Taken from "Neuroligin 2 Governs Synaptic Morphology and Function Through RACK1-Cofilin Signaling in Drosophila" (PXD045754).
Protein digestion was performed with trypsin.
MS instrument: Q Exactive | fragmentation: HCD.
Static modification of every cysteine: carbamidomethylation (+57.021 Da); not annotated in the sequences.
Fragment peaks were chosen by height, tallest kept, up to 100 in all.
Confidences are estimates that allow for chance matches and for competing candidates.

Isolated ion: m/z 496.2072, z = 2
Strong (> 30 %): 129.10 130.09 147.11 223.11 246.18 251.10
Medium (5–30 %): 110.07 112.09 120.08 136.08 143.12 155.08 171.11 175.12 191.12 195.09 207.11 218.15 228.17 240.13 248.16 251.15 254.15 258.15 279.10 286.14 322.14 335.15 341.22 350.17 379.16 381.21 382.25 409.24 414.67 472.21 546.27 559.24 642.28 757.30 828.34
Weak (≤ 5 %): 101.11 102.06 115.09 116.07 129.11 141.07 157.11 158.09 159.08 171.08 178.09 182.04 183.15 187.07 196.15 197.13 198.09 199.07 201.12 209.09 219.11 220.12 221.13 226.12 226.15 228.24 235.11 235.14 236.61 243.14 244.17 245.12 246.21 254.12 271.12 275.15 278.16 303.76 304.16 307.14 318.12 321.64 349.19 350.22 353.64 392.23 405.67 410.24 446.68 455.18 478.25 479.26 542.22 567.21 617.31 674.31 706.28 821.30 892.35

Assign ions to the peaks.
y1 +R	175.12
y2 +C	335.15
y3 +H	472.21
y4 +S	559.24
y5 +M(+15.99)	706.28
y5²⁺	353.64
y6 +D	821.30
y7 +A	892.35
y7²⁺	446.68
b2 +VA	171.11
b3 +D	286.14
y1-H2O	157.11
y1-NH3	158.09
y2-NH3	318.12
y3-NH3	455.18
y4-NH3	542.22
y4-H2O²⁺	271.12
y5-CH4SO	642.28
y5-CH4SO²⁺	321.64
y6-CH4SO	757.30
y7-CH4SO	828.34
y7-CH4SO²⁺	414.67
a2	143.12
a3	258.15
immonium H	110.07
immonium R-NH3	112.09
immonium R	129.11

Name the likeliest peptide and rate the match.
{"VADM(+15.99)SHCR": 0.99}

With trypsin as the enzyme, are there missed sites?
No missed cleavages.

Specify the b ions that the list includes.
b2 and b3.

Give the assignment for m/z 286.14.
Peak at m/z 286.14, assigned b3: the first 3 residues (VAD), charge 1+.